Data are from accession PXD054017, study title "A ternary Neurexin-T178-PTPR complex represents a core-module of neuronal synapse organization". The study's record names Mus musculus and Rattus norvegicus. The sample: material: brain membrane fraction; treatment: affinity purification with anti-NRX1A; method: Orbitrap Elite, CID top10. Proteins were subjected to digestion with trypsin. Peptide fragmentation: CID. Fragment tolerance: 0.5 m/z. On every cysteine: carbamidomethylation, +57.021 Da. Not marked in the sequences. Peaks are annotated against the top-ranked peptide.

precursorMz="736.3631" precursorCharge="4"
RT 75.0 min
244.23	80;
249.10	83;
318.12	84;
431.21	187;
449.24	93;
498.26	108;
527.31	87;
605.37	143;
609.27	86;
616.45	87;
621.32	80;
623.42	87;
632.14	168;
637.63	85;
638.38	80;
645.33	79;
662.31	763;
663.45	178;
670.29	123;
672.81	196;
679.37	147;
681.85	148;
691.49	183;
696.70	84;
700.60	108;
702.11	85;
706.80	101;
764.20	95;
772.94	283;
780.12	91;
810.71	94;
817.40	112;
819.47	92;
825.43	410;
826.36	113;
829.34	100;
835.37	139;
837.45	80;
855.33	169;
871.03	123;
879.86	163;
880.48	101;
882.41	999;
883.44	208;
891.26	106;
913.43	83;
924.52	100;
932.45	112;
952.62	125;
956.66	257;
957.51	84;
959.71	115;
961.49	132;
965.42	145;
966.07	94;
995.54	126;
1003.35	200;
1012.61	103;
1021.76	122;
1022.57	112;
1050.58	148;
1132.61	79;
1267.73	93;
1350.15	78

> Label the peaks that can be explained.
244.23 y2; 605.37 y5; 662.31 y6; 825.43 y7; 882.41 y8; 995.54 y9; 498.26 y9^2; 672.81 y12^2; 772.94 y14^2; 829.34 y15^2; 879.86 y16^2; 961.49 y17^2; 249.10 b2; 449.24 b4; 835.37 b8; 1350.15 b24^2; 645.33 y6-NH3; 952.62 y17-H2O^2; 318.12 b3-H2O; 431.21 b4-H2O; 817.40 b8-H2O; 1267.73 b11-H2O; 1050.58 b19-H2O^2; 663.45 y6+i; 826.36 y7+i; 883.44 y8+i

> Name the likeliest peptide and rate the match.
FTSIPAAFWYTIVTM(ox)TTLGYGDM(ox)VPK
Assignment confidence: confident

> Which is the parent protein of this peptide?
A-type voltage-gated potassium channel KCND2 (Kcnd2, Q9Z0V2, Mus musculus), residues 354 to 379; number of other genes with the same peptide: 1.

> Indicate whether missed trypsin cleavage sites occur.
No.